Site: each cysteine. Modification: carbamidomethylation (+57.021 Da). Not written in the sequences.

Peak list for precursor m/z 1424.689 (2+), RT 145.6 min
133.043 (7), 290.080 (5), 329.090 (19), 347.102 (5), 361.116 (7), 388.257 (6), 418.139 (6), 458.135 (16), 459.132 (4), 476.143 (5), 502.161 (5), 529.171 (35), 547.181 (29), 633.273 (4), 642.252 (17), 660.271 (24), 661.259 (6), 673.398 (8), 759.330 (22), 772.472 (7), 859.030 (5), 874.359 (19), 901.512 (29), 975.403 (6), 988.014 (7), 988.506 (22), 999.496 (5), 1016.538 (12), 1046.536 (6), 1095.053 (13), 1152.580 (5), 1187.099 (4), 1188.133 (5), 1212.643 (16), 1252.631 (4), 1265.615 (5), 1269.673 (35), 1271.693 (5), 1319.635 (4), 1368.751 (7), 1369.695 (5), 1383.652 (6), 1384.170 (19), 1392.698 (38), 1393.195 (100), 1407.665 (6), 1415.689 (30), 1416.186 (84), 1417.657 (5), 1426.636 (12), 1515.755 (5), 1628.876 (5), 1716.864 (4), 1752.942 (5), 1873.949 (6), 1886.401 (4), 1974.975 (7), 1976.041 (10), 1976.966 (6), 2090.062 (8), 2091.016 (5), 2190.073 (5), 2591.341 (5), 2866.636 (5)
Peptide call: EGCEAIVDTGTSLM[Oxidation]VGPVDEVRELQK [99%]
Formula: C118H198N32O45S2
Precursor neutral mass: 2847.363 Da
Identified fragments: 388.257 y3 | 673.398 y5 | 772.472 y6 | 901.512 y7 | 1016.538 y8 | 1212.643 y10 | 1269.673 y11 | 1368.751 y12 | 1515.755 y13 | 1628.876 y14 | 1873.949 y17 | 988.014 y18 2+ | 2090.062 y19 | 1095.053 y20 2+ | 1187.099 y22 2+ | 347.102 b3 | 476.143 b4 | 547.181 b5 | 660.271 b6 | 759.330 b7 | 874.359 b8 | 975.403 b9 | 999.496 y8-NH3 | 1252.631 y11-NH3 | 1752.942 y16-CH4SO | 329.090 b3-H2O | 458.135 b4-H2O | 529.171 b5-H2O | 642.252 b6-H2O | 1415.689 parent-H2O 2+ | 1416.186 parent-NH3 2+ | 290.080 int CE | 361.116 int CEA | 418.139 int GCEA | 133.043 imm(C(cam))

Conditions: Derived from Homo sapiens. Sample details: method: Q Exactive, LC-MS/MS. enzyme=trypsin. Fragmentation used: HCD.